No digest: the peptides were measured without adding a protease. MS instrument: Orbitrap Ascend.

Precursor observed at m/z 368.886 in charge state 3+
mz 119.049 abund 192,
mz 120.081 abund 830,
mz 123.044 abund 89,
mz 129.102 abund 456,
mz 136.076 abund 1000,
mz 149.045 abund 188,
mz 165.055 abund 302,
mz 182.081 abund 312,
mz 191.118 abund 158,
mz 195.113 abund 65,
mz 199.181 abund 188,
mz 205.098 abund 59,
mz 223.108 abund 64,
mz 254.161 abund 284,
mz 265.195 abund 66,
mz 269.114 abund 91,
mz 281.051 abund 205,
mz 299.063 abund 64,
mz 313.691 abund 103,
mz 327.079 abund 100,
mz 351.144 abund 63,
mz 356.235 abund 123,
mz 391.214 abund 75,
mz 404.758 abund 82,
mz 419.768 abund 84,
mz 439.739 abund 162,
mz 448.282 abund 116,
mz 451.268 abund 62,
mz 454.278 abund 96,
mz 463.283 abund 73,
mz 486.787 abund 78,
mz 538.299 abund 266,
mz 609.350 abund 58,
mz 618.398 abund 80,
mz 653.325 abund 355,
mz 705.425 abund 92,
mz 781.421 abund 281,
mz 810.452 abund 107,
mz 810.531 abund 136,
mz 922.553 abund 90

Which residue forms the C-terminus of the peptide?
Leucine or isoleucine [L/I].

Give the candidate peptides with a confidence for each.
LIPKDYRSL
Confidence in the match: firm

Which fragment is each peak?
[(538.299, "y4"), (653.325, "y5"), (781.421, "y6"), (391.214, "y6^2"), (439.739, "y7^2"), (199.181, "a2"), (136.076, "Imm-Y")]

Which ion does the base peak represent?
At m/z 136.076: Imm-Y, corresponding to the immonium ion of tyrosine.

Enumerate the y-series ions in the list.
y4, y5, y6 and y7.

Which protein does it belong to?
Vacuolar protein sorting-associated protein 33B (VPS33B, Q9H267), residues 410 to 418.

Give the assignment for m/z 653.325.
m/z 653.325 is labelled y5, which refers to the last 5 residues (DYRSL), charge 1+.